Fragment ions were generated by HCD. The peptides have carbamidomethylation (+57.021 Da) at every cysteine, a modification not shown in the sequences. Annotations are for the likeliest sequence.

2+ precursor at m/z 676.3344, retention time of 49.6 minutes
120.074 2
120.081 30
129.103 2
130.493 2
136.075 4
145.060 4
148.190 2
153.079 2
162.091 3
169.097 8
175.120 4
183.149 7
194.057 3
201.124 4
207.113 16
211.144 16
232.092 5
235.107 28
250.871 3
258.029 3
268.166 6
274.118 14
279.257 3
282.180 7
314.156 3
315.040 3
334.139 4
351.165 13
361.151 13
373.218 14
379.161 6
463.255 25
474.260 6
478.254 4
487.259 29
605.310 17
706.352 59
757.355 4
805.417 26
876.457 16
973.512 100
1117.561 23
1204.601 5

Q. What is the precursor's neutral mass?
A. 1350.654 Da, found by subtracting 1.00728 from the m/z and multiplying the difference by 2.

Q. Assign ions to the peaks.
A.
973.512	y_9
706.352	y_6
120.081	immonium F
487.259	y_9^2
235.107	b_2
805.417	y_7
1117.561	y_11
605.310	y_5
876.457	y_8
207.113	a_2
373.218	y_3
274.118	b_3-H2O
351.165	a_4
361.151	b_4-H2O
169.097	PA internal
474.260	y_4
268.166	PAV internal
379.161	b_4
1204.601	y_12
232.092	SGS internal
175.120	y_1
478.254	y_9-H2O^2
145.060	SG internal
201.124	VT internal

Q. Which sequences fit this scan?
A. FSGSPAVTMTPTR
Conf.: 0.90

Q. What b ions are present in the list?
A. b2 and b4.

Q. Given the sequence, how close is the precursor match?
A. m/z calculated: 676.3374. Resulting error: -4.4 ppm.

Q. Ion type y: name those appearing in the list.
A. y1, y3, y4, y5, y6, y7, y8, y9, y11 and y12.

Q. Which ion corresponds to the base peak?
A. Peak m/z 973.512 -> y_9: the last 9 residues (PAVTMTPTR), charge 1+.